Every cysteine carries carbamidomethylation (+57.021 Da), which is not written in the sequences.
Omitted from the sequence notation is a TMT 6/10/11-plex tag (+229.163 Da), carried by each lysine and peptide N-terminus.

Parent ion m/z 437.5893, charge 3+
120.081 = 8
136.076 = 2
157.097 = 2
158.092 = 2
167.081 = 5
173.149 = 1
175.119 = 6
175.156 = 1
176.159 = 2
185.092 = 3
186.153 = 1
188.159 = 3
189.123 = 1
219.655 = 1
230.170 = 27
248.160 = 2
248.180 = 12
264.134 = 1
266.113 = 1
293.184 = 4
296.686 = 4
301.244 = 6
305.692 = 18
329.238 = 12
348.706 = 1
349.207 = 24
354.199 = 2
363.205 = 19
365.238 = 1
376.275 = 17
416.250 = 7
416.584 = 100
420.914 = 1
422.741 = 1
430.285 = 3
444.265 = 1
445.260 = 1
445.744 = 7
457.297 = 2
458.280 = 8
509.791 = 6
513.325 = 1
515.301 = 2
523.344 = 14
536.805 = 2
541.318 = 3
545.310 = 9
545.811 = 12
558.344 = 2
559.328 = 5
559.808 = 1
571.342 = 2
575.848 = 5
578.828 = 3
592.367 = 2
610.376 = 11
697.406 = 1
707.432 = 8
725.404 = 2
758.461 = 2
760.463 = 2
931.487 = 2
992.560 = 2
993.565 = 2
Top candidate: VQM[Oxidation]PSFK
Confidence: 99%
Modifications: oxidation on M3 | Error: -0.7 ppm | Share of listed intensity explained: 30% | Bonds covered: 6 of 6 | Protein: Protein AHNAK2 (AHNAK2, Q8IVF2) | Precursor neutral mass: 1309.746 Da | Stretches of unproven order: none
Peak identities: intact tag at 230.17 | y3++ at 305.69 | y1 at 376.28 | y2 at 523.34 | b1 at 329.24 | y3 at 610.38 | y4 at 707.43 | immonium F at 120.08 | a1 at 301.24 | y3-H2O++ at 296.69 | b2 at 457.30 | y3-H2O at 592.37

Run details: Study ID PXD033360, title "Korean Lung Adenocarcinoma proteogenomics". Organism(s): Homo sapiens. Recorded for this sample: material: lung tissue; clinical group: never-smoker lung adenocarcinoma without EGFR or ALK alteration; extract: tryptic peptides, high-pH reversed-phase fraction, global proteome; fraction: 7. Digested with trypsin. MS instrument: Q Exactive | fragmentation: HCD.